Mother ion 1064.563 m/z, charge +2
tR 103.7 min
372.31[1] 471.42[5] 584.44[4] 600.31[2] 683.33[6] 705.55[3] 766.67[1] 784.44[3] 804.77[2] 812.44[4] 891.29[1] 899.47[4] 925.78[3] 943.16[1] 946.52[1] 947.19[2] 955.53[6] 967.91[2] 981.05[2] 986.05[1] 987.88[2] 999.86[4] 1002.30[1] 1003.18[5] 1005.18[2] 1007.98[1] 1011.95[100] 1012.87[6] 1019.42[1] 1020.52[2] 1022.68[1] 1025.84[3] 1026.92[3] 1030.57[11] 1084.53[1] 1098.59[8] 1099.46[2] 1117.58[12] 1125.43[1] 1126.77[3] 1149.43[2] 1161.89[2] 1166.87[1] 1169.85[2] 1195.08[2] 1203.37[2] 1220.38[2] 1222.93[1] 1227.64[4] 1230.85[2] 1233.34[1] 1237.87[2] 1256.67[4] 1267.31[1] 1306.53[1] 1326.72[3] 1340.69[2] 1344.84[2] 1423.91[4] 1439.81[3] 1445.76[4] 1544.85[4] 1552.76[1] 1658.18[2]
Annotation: 1011.95 is b18^2 | 1117.58 is y10 | 1030.57 is y9 | 1098.59 is b10 | 683.33 is b6 | 471.42 is b4 | 584.44 is b5 | 1423.91 is b13 | 1544.85 is y14 | 1445.76 is y13 | 1326.72 is y12-H2O | 705.55 is y6 | 784.44 is b7 | 1344.84 is y12 | 1230.85 is y11
ID: [Acetyl]-SNQVIVTNISPEVTEKQIS (0.99)
Formula: C91H154N24O34 | Theoretical neutral mass: 2127.1059 Da | Matched intensity: 61% | Bonds covered: 9 of 18 | Source protein: Protein vip1 (vip1, P87216) | Taxon: Schizosaccharomyces pombe | Measured neutral mass: 2127.111 Da | Order taken from the database: S1-V4, P11-V13, T14-I18

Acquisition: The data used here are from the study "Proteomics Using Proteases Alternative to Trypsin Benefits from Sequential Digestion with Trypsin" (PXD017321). This one is from Schizosaccharomyces pombe OY26. Sample conditions: strain: oy26; material: whole cell lysate; extract: in-gel digest with AspN. Digestion was done with Asp-N. Precursors were fragmented using CID; instrument: LTQ Orbitrap Elite. Low-resolution MS/MS; allow 0.5 m/z on fragment masses.